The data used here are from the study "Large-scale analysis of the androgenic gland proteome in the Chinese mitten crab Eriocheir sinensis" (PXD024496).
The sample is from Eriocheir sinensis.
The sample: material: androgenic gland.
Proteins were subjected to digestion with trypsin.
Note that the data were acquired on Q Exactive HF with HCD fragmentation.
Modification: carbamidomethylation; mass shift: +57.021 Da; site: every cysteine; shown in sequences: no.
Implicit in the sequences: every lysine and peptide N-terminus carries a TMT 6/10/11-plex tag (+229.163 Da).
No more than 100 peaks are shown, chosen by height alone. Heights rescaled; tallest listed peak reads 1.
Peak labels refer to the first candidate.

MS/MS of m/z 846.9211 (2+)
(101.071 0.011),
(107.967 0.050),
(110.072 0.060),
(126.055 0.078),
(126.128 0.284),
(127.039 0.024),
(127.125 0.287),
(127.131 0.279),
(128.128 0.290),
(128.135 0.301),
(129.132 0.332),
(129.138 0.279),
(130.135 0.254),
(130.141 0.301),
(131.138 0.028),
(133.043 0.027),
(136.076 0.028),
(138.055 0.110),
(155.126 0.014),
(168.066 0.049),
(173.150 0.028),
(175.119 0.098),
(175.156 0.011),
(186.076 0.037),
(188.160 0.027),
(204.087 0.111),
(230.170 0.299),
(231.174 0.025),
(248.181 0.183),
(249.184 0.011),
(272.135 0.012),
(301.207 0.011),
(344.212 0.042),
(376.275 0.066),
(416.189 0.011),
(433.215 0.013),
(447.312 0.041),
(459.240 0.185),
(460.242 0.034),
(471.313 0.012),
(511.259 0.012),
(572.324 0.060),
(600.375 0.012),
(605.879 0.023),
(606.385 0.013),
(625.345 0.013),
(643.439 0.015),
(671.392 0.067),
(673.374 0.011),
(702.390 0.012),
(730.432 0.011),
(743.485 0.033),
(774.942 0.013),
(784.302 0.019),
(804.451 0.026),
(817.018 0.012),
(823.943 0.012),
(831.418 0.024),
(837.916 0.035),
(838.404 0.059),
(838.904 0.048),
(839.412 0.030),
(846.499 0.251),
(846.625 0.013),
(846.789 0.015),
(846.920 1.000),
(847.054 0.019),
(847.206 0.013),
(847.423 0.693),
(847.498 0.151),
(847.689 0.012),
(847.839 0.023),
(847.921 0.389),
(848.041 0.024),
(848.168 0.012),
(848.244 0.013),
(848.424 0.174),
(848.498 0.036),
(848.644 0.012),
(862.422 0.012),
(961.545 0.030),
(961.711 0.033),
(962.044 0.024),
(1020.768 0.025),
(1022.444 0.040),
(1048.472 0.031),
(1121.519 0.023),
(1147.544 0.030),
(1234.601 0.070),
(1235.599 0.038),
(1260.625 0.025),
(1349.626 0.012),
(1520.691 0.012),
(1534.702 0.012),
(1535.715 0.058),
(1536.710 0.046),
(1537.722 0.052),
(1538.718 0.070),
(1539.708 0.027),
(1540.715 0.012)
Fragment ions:
* 175.119 = y1 +R
* 433.215 = y4 +SGN
* 702.390 = y7 +GVL
* 862.422 = y8 +C
* 1022.444 = y9 +C
* 1121.519 = y10 +V
* 1234.601 = y11 +L
* 1349.626 = y12 +D
* 344.212 = b1 +N
* 459.240 = b2 +D
* 572.324 = b3 +L
* 671.392 = b4 +V
* 831.418 = b5 +C
* 1048.472 = b7 +CG
* 1147.544 = b8 +V
* 1260.625 = b9 +L
* 272.135 = y2-NH3
* 416.189 = y4-NH3
* 837.916 = prec-H2O++
* 838.404 = prec-NH3++
* 846.920 = prec++
* 133.043 = imm. C(cam)
* 230.170 = whole tag
* 126.128 = reporter ion
* 127.125 = reporter ion
* 127.131 = reporter ion
* 128.128 = reporter ion
* 128.135 = reporter ion
* 129.132 = reporter ion
* 129.138 = reporter ion
* 130.135 = reporter ion
* 130.141 = reporter ion
* 131.138 = reporter ion
* 231.174 = whole tag isotope
* 460.242 = b2 isotope
* 838.904 = prec-NH3++ isotope
* 839.412 = prec-NH3++ 2nd isotope
* 847.423 = prec++ isotope
* 1235.599 = y11 isotope
Sequence: NDLVCCGVLSGNR [0.99]
Modifications: only the fixed ones
Calculated monoisotopic mass: 1691.8286 Da
Share of listed intensity explained: 67%
Backbone bonds with an ion: 10 of 12
Measured neutral mass: 1691.828 Da